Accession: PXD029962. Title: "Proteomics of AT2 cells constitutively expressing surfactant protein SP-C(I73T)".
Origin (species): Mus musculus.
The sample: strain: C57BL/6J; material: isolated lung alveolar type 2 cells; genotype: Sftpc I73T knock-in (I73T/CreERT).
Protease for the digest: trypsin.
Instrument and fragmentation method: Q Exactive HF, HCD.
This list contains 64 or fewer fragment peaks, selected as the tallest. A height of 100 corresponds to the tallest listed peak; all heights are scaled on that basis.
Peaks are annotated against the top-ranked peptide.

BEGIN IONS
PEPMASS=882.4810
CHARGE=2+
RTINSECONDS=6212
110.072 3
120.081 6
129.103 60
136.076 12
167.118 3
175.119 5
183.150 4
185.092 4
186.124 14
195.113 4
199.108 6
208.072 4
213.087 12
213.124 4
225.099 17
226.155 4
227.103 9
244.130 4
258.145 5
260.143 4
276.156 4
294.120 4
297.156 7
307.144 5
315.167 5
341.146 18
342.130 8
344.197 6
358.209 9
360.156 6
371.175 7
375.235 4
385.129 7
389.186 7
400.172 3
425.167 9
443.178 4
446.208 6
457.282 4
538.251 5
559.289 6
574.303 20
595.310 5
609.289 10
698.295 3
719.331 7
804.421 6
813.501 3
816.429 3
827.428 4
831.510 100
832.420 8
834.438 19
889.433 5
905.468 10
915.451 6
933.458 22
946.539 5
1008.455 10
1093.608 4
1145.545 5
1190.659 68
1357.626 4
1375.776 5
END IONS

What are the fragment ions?
175.119 y(1)+ +R, 375.235 y(3)+ +LS, 831.510 y(7)+, 946.539 y(8)+ +D, 1093.608 y(9)+ +F, 1190.659 y(10)+ +P, 1375.776 y(12)+ +GK, 260.143 b(2)+ +KM, 389.186 b(3)+ +E, 446.208 b(4)+ +G, 574.303 b(5)+ +K, 933.458 b(8)+ +PFD, 358.209 y(3)-NH3+, 813.501 y(7)-H2O+, 371.175 b(3)-H2O+, 185.092 internal-DP-CO, 186.124 internal-GK, 213.087 internal-DP, 226.155 internal-KP, 297.156 internal-EGK-H2O, 315.167 internal-EGK, 344.197 internal-PVF, 360.156 internal-PFD, 457.282 internal-PVFI, 120.081 Imm-F

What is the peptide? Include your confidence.
  KMEGKPFDPVFILSR (99%)

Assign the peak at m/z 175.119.
The m/z 175.119 peak is y(1)+, meaning the last residue (R), charge 1+.

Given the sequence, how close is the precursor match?
Against the calculated m/z of 882.4793, the error is +1.9 ppm.

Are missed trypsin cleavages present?
Cleavage was missed after K1, for a total of 1.